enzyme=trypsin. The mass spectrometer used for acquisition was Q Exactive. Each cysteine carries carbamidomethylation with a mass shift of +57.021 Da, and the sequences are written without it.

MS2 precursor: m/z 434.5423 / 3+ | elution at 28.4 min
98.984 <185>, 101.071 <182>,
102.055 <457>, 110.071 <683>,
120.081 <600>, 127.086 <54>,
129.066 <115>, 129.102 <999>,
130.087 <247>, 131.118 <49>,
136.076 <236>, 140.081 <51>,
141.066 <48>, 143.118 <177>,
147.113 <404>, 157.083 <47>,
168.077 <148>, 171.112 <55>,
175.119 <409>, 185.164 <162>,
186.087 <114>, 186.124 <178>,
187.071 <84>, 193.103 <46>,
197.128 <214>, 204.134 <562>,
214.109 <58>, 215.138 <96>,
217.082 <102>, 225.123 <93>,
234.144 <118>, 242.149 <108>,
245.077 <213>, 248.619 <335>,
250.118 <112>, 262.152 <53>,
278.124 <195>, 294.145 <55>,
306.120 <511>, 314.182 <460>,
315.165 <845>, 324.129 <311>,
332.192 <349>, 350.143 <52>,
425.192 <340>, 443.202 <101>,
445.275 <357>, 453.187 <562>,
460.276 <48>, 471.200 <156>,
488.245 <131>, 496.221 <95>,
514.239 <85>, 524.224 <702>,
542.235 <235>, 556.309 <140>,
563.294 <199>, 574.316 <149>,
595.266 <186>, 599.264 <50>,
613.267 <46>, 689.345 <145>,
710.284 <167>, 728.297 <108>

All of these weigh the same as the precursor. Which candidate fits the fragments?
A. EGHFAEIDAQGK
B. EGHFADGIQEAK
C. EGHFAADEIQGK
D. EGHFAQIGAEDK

Option C. b and y ion matches: 7 for A, 5 for B, 12 for C and 5 for D.

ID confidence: confident, 99%
Ion assignments: 147.113 = y_1+, 204.134 = y_2+, 332.192 = y_3+, 445.275 = y_4+, 574.316 = y_5+, 689.345 = y_6+, 187.071 = b_2+, 324.129 = b_3+, 471.200 = b_4+, 542.235 = b_5+, 613.267 = b_6+, 728.297 = b_7+, 129.102 = y_1-H2O+, 130.087 = y_1-NH3+, 186.124 = y_2-H2O+, 314.182 = y_3-H2O+, 315.165 = y_3-NH3+, 556.309 = y_5-H2O+, 306.120 = b_3-H2O+, 453.187 = b_4-H2O+, 524.224 = b_5-H2O+, 595.266 = b_6-H2O+, 710.284 = b_7-H2O+, 102.055 = a_1+, 443.202 = a_4+, 514.239 = a_5+, 186.087 = QG internal, 217.082 = DE-CO internal, 242.149 = IQ internal, 245.077 = DE internal, 101.071 = imm(Q), 110.071 = imm(H), 120.081 = imm(F)